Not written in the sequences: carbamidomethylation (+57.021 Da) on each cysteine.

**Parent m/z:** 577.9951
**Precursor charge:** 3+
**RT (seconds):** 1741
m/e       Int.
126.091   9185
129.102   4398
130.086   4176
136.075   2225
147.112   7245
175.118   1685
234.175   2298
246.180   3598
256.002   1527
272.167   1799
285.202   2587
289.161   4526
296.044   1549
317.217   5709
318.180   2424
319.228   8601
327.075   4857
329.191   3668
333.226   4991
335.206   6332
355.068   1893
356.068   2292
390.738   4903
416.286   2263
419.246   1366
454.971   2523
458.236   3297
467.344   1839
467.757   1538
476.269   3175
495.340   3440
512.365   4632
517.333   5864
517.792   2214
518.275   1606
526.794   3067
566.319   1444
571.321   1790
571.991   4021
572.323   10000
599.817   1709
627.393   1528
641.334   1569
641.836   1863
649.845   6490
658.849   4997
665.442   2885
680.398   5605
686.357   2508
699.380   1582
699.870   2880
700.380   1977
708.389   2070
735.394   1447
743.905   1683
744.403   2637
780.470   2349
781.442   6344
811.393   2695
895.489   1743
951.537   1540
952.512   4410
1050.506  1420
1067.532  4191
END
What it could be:
1. RKPLK(ac)DGNTYTVAVK | 60%
2. (ac)-RKPLKDGNTYTVAVK | 35%
Same sequence; the site is what is uncertain.
Precursor neutral mass: 1730.963 Da
Fragment matches (first sequence): K(ac)-NH3 immonium 126.091; y1-H2O+ 129.102; y1-NH3+ 130.086; Y immonium 136.075; y1+ 147.112; y2+ 246.180; b2+ 285.202; y3+ 317.217; b5++ 333.226; b6++ 390.738; y4+ 416.286; b7++ 419.246; a4+ 467.344; b8-NH3++ 467.757; b8++ 476.269; b4+ 495.340; y5+ 517.333; b9-H2O++ 517.792; b9-NH3++ 518.275; b9++ 526.794; prec-H2O+++ 571.991; prec-NH3+++ 572.323; b10-NH3++ 599.817; b11-H2O++ 649.845; b11++ 658.849; b5+ 665.442; y6+ 680.398; b12-H2O++ 699.380; b12-NH3++ 699.870; b12++ 708.389; b13-NH3++ 735.394; b13++ 743.905; b13++ 13C 744.403; b6+ 780.470; y7+ 781.442; y8+ 895.489; b8+ 951.537; y9+ 952.512; y10-NH3+ 1050.506; y10+ 1067.532

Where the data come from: Sample: Homo sapiens. The protease here was trypsin. Fragmentation type: HCD.